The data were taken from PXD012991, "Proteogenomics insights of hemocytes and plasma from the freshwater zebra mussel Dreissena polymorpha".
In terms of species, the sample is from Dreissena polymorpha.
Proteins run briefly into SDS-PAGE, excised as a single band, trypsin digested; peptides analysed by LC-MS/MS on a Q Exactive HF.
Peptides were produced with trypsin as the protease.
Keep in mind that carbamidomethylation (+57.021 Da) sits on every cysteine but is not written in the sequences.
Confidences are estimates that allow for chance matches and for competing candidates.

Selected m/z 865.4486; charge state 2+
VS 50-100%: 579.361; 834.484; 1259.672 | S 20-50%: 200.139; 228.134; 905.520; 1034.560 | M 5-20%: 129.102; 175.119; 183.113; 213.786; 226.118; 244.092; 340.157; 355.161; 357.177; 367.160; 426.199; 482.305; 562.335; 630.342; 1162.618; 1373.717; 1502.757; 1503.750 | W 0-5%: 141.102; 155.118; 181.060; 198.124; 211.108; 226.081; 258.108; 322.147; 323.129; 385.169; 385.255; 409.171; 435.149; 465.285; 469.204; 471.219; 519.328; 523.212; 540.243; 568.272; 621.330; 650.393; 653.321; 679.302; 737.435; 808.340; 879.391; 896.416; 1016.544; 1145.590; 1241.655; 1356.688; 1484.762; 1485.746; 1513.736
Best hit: NIENPQEAPSAPPPIR
Chance of being right: 99%
PTMs: none
Elemental formula: C75H120N22O25
Monoisotopic mass: 1728.8795 Da
Precursor error: +1.8 ppm
Matched intensity: 92%
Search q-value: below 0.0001
Organism: Dreissena polymorpha
Neutral mass: 1728.883 Da
Peak assignments:
175.119 → y1+
198.124 → PQ-CO internal
200.139 → a2+
211.108 → b2-NH3+
226.081 → EN-H2O internal
226.118 → PQ internal
228.134 → b2+
244.092 → EN internal
258.108 → QE internal
355.161 → PQE internal
357.177 → b3+
385.169 → EAPS internal
385.255 → y3+
426.199 → PQEA internal
465.285 → y4-NH3+
469.204 → ENPQ internal
471.219 → b4+
482.305 → y4+
562.335 → y5-NH3+
568.272 → b5+
579.361 → y5+
621.330 → y12-H2O++
630.342 → y12++
650.393 → y6+
679.302 → b6-NH3+
737.435 → y7+
808.340 → b7-NH3+
834.484 → y8+
879.391 → b8-NH3+
896.416 → b8+
905.520 → y9+
1016.544 → y10-H2O+
1034.560 → y10+
1145.590 → y11-NH3+
1162.618 → y11+
1241.655 → y12-H2O+
1259.672 → y12+
1356.688 → y13-NH3+
1373.717 → y13+
1484.762 → y14-H2O+
1485.746 → y14-NH3+
1502.757 → y14+
1503.750 → y14+ isotope